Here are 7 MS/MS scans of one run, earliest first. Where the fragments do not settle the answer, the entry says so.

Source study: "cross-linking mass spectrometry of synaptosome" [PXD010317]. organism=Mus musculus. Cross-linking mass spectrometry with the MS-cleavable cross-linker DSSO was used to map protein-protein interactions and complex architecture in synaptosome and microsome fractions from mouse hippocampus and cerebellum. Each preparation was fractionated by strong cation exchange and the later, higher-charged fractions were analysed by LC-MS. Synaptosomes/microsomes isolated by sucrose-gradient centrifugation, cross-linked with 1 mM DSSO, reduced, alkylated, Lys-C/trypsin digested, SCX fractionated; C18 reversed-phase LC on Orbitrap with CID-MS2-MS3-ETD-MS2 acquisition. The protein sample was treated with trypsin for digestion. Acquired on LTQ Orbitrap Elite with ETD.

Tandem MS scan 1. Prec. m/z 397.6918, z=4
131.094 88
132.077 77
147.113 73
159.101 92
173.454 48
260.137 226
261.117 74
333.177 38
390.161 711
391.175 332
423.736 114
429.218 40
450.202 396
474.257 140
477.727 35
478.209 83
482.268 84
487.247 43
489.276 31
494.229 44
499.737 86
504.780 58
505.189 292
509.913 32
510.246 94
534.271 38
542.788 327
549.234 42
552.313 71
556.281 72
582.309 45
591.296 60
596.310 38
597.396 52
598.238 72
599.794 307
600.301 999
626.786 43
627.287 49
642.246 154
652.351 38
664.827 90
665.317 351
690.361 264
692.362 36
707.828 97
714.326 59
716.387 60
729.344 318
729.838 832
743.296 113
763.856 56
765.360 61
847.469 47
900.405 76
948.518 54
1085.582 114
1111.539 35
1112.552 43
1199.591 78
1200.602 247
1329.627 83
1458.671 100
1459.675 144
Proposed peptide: LEMQHDQVMTDLK (confidence 0.90)
Precursor neutral mass: 1586.738 Da
Interpreted peaks: {"z1+": 131.094, "y1+": 147.113, "c7++": 450.202, "c8++": 499.737, "z5+": 591.296, "z10++": 599.794, "z11++": 665.317, "z6+": 690.361, "c12++": 729.838, "z11+": 1329.627, "c12+": 1458.671, "c12+ iso1": 1459.675}

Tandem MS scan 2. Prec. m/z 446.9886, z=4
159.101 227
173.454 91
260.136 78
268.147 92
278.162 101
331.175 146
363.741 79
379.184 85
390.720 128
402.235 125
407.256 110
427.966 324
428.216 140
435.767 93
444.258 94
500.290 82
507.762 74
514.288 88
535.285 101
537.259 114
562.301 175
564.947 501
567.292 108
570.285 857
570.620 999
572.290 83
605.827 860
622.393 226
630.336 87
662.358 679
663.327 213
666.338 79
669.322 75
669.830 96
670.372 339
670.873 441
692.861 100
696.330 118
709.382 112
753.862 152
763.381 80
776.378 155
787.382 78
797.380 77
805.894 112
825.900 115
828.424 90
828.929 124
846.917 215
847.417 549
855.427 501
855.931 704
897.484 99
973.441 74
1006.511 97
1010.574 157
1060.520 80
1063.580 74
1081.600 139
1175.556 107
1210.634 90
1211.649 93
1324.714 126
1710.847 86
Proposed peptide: AALEQPC(cam)EGSLTRPKK (confidence 0.90)
Precursor neutral mass: 1783.925 Da
Interpreted peaks: {"c2-H+": 159.101, "z6++": 363.741, "c4+": 402.235, "z7++": 407.256, "z8++": 435.767, "z9++": 500.290, "z12++": 692.861, "c7+": 787.382, "c15++": 828.424, "c15++ iso1": 828.929, "c9+": 973.441}

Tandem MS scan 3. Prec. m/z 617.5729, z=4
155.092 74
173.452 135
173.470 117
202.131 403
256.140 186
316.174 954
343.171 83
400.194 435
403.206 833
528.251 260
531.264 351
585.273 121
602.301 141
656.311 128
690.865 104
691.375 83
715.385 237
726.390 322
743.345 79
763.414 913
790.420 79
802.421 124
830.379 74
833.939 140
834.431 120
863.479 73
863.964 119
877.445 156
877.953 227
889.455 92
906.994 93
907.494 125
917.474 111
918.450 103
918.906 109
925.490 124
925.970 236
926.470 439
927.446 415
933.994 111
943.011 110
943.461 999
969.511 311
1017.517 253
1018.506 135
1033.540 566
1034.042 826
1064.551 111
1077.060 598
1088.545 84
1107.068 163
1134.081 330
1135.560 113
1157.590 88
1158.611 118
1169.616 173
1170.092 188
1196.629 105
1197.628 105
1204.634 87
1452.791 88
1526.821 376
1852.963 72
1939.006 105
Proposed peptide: HTSGQGASSLRPALAGASSLAQSNAK (confidence 0.99)
Precursor neutral mass: 2466.262 Da
Interpreted peaks: {"c1+": 155.092, "z2+": 202.131, "c2+": 256.140, "z3+": 316.174, "c3+": 343.171, "c4+": 400.194, "z4+": 403.206, "c5+": 528.251, "z5+": 531.264, "c6+": 585.273, "z6+": 602.301, "c7+": 656.311, "c14++": 690.865, "z7+": 715.385, "c15++": 726.390, "c8+": 743.345, "z16++": 763.414, "c17++": 790.420, "z8+": 802.421, "c9+": 830.379, "c18++": 833.939, "z18++": 863.479, "c19++": 877.445, "c19++ iso1": 877.953, "z9+": 889.455, "z19++": 906.994, "z19++ iso1": 907.494, "c20++": 933.994, "c10+": 943.461, "c21++": 969.511, "z11+": 1017.517, "c22++": 1033.540, "c22++ iso1": 1034.042, "c23++": 1077.060, "z12+": 1088.545, "z24++": 1107.068, "c24++": 1134.081, "z25++": 1157.590, "c25++": 1169.616, "c12+": 1196.629, "c12+ iso1": 1197.628, "z16+H+": 1526.821}

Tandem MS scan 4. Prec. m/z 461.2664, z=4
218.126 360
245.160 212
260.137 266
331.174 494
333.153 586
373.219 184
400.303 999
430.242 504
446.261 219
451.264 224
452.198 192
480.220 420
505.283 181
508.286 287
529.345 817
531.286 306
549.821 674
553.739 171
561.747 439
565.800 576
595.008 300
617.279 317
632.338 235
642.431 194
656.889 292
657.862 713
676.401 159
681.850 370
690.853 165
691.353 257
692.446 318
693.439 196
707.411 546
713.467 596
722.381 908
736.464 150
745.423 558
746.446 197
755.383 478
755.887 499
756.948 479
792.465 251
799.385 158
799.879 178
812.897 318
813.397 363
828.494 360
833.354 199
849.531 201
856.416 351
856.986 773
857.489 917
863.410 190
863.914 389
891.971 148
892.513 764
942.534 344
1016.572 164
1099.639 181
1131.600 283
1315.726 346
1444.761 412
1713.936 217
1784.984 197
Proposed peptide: LLRELADNRLTTVAEK (confidence 0.99)
Precursor neutral mass: 1841.036 Da
Interpreted peaks: {"z2+": 260.137, "z3+": 331.174, "c3+": 400.303, "z4+": 430.242, "y4+": 446.261, "z8++": 451.264, "z9++": 508.286, "c4+": 529.345, "z5+": 531.286, "c9++": 549.821, "z10++": 565.800, "z6+": 632.338, "c5+": 642.431, "c11++": 656.889, "z12++": 657.862, "c12++": 707.411, "c6+": 713.467, "z13++": 722.381, "z7+": 745.423, "c13++": 756.948, "c14++": 792.465, "c7+": 828.494, "c15++": 856.986, "c15++ iso1": 857.489, "c8+": 942.534, "z9+H+": 1016.572, "z10+H+": 1131.600, "z12+H+": 1315.726, "z13+H+": 1444.761}

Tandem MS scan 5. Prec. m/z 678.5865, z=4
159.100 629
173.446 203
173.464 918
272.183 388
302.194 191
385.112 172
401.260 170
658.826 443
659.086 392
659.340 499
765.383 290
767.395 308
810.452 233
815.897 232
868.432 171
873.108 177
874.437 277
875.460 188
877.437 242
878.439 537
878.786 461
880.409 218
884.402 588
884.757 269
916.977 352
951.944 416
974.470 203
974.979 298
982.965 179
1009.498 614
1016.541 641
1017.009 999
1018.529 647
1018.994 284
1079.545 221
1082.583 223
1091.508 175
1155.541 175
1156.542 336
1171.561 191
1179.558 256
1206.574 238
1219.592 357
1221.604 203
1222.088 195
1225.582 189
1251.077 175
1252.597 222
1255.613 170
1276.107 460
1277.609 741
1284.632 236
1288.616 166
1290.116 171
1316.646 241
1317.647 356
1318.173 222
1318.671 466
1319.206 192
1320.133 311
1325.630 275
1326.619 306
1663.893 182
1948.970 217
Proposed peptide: QRVFGC(cam)DLGEHLSNSGQDVPQVLR (confidence 0.90)
Precursor neutral mass: 2710.317 Da
Interpreted peaks: {"z1+": 159.100, "z2+": 272.183, "c2+": 302.194, "c3+": 401.260, "c6+": 765.383, "z14++": 767.395, "z7+": 810.452, "c14++": 815.897, "c7+": 880.409, "z17++": 916.977, "c17++": 951.944, "z18++": 974.470, "z18++ iso1": 974.979, "z10+": 1082.583, "z21++": 1156.542, "c21++": 1171.561, "c10+": 1179.558, "c23++": 1277.609, "z18+H+": 1948.970}

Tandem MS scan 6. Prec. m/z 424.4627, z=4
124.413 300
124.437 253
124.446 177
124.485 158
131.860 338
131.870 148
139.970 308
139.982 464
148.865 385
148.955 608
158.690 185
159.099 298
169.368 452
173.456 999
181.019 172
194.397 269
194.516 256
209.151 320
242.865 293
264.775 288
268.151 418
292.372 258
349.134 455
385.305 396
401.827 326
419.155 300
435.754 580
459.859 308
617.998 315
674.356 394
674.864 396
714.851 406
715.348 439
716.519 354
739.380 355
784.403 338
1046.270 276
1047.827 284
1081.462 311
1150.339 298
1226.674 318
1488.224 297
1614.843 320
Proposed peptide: unknown
Precursor neutral mass: 1693.822 Da

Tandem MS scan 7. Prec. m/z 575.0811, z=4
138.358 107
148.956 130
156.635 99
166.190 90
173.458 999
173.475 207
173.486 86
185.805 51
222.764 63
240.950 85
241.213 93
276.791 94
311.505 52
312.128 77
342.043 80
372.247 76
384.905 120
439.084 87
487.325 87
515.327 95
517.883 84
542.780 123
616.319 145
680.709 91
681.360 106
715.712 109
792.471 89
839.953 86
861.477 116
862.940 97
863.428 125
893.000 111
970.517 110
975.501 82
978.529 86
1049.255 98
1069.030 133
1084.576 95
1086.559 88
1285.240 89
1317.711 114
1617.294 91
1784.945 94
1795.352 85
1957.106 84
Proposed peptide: unidentified
Precursor neutral mass: 2296.295 Da